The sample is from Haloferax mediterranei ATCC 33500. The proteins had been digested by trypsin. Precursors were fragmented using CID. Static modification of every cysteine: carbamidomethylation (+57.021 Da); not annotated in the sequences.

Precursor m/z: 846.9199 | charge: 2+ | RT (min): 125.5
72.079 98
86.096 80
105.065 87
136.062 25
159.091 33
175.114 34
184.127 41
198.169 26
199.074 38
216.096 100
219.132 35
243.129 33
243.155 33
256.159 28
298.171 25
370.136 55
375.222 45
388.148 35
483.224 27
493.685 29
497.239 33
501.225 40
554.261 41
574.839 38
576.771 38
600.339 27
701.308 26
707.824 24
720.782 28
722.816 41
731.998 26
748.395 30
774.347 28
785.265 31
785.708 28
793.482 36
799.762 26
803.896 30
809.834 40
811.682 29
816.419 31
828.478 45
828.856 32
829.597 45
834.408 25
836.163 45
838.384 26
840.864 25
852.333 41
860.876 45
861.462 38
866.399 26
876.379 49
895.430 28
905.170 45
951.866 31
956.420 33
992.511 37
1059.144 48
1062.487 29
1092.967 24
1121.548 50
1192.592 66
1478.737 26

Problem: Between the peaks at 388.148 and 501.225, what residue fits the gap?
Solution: Gap 113.077: leucine or isoleucine (L/I), residue mass 113.084.

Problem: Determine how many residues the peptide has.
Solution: Residue count: 15.

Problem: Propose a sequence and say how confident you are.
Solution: SQGDLAEMLEMLLDK, high, 99%

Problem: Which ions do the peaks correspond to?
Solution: imm L/I = 86.096; b2-NH3 = 199.074; b2 = 216.096; b4-H2O = 370.136; y3 = 375.222; b4 = 388.148; b5-H2O = 483.224; b5 = 501.225; b6-H2O = 554.261; b7 = 701.308; y6 = 748.395; prec-NH3²⁺ = 838.384; y7 = 861.462; y8 = 992.511; y9 = 1121.548; y10 = 1192.592